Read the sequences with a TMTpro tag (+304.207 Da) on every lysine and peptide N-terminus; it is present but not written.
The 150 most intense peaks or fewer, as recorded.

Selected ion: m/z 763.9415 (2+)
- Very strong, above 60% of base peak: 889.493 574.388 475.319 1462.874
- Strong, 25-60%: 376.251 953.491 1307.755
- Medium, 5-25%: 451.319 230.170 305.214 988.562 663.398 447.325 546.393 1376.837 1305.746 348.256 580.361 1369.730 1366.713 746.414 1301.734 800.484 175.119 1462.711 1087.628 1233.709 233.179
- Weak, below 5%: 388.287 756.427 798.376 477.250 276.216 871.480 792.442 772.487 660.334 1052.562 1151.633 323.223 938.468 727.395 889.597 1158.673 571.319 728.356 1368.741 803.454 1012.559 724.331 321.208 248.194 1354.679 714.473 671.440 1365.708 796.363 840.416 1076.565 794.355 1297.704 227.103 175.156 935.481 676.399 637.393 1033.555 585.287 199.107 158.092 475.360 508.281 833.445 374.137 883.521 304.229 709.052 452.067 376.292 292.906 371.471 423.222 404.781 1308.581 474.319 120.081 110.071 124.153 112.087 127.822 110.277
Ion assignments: 889.493 (y5-CH4SO), 574.388 (b3), 475.319 (b2), 376.251 (b1), 953.491 (y5), 451.319 (y1), 305.214 (intact tag), 988.562 (y6-CH4SO), 663.398 (y3-CH4SO), 447.325 (a2), 546.393 (a3), 348.256 (a1), 580.361 (y2), 800.484 (b5), 1087.628 (y7-CH4SO), 477.250 (y5(2+)), 792.442 (y4-CH4SO), 772.487 (a5), 1052.562 (y6), 1151.633 (y7), 727.395 (y3), 1012.559 (b7-CH4SO), 671.440 (b4), 1076.565 (b7), 227.103 (internal-PE), 935.481 (y5-H2O), 199.107 (internal-PE-CO), 374.137 (internal-PEM(+15.99)), 883.521 (b6-CH4SO)
Assignment: AVVPEM(+15.99)EK (0.99)
Theoretical neutral mass: 1525.8671 Da; Share of listed intensity explained: 65%; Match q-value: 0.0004; Neutral mass: 1525.868 Da; Order not fixed by the main ion series: none

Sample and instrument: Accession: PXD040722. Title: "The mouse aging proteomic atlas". Species of origin: Mus musculus. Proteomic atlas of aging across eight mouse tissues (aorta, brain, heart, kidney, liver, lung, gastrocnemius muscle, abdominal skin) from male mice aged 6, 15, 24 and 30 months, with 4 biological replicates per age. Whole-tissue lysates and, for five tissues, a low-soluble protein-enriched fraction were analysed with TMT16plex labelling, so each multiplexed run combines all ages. Digest: trypsin. The instrument in this experiment was Orbitrap Fusion Lumos.